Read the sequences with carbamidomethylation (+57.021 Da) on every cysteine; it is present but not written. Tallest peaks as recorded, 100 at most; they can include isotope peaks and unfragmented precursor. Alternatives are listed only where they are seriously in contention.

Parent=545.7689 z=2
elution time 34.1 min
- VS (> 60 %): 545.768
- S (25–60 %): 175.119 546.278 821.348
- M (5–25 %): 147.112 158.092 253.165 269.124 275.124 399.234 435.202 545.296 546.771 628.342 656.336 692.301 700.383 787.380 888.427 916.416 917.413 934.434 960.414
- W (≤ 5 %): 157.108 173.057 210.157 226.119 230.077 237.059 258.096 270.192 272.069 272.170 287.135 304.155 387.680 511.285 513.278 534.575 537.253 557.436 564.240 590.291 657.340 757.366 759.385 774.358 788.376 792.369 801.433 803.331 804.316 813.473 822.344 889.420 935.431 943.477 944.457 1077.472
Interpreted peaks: y(1)-18 (157.108), y(1)-17 (158.092), y(1) (175.119), b(2)-17 (253.165), b(2) (270.192), y(2)-17 (287.135), b(3) (399.234), y(3) (435.202), prec-17^2+ (537.253), prec^2+ (545.768), y(4) (564.240), a(5) (628.342), b(5) (656.336), b(5) 13C (657.340), y(5) (692.301), a(6) (759.385), b(6) (787.380), b(6) 13C (788.376), y(6)-18 (803.331), y(6)-17 (804.316), y(6) (821.348), a(7) (888.427), b(7) (916.416), b(7) 13C (917.413), y(7)-17 (960.414)
Potential peptides: {"LREQEMER": "99%"}
Elemental formula: C43H75N15O16S | Theoretical neutral mass: 1089.5237 Da | Precursor mass error: -0.4 ppm | Matched intensity: 66% | Cleavages seen: 6 of 7 | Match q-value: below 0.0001 | Precursor neutral mass: 1089.523 Da

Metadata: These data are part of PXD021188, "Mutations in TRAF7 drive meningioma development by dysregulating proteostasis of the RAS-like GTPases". Sample origin: Homo sapiens. Experimental condition: material: primary meningeal cells; extract: tryptic digest, total proteome. Protein cleavage by trypsin. Acquisition instrument: Q Exactive HF.